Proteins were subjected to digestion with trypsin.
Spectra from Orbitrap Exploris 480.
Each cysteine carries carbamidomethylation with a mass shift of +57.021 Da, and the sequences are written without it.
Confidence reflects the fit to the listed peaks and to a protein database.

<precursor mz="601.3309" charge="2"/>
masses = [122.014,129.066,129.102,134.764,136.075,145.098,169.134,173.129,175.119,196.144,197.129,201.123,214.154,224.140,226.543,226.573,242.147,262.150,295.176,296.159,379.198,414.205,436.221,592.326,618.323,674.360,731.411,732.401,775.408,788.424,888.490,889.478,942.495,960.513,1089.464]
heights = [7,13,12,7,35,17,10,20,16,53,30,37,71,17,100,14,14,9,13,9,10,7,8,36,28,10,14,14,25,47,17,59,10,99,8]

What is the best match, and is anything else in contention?
  QIATGLNELSR (99%)

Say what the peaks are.
173.129 [internal-LS-CO]; 175.119 [y1]; 201.123 [internal-LS]; 214.154 [a2]; 224.140 [b2-H2O]; 242.147 [b2]; 262.150 [y2]; 295.176 [b3-H2O]; 296.159 [b3-NH3]; 592.326 [precursor-H2O²⁺]; 618.323 [y5]; 731.411 [y6]; 788.424 [y7]; 889.478 [y8]; 942.495 [y9-H2O]; 960.513 [y9]

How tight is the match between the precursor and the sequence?
A theoretical m/z of 601.3304 puts the error at +0.8 ppm.